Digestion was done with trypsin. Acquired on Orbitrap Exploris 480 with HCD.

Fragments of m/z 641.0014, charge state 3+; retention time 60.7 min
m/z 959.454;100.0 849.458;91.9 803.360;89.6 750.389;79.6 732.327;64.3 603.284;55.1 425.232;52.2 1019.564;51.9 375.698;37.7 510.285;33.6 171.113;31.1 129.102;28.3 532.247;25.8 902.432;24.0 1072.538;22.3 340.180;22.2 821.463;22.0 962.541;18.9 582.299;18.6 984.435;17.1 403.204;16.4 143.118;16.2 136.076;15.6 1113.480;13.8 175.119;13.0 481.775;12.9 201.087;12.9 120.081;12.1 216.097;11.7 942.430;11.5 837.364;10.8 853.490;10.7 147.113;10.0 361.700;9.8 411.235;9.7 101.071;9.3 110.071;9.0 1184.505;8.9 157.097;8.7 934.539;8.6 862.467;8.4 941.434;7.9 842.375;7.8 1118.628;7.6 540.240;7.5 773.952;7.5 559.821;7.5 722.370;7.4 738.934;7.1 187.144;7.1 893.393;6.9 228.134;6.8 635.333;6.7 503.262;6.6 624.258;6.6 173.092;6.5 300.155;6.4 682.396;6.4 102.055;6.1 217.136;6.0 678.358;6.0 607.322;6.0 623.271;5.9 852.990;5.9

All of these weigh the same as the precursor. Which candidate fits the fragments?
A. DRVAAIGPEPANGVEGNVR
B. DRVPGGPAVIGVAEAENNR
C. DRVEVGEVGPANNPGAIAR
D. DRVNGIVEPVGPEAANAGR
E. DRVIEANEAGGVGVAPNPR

B
Ion matches (b and y): 1 for A, 21 for B, 1 for C, 1 for D and 1 for E.

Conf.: 99%
Fragment assignments: 175.119 -> y1, 403.204 -> y3, 532.247 -> y4, 603.284 -> y5, 732.327 -> y6, 803.360 -> y7, 902.432 -> y8, 959.454 -> y9, 1072.538 -> y10, 582.299 -> b6, 340.180 -> b7(2+), 750.389 -> b8, 375.698 -> b8(2+), 849.458 -> b9, 425.232 -> b9(2+), 962.541 -> b10, 481.775 -> b10(2+), 1019.564 -> b11, 510.285 -> b11(2+), 1118.628 -> b12, 559.821 -> b12(2+), 941.434 -> y9-H2O, 942.430 -> y9-NH3, 821.463 -> a9, 129.102 -> int GV-CO, 143.118 -> int AV-CO, 157.097 -> int GV, 171.113 -> int AV, 173.092 -> int AE-CO, 201.087 -> int AE, 228.134 -> int GVA, 300.155 -> int VAE, 102.055 -> imm E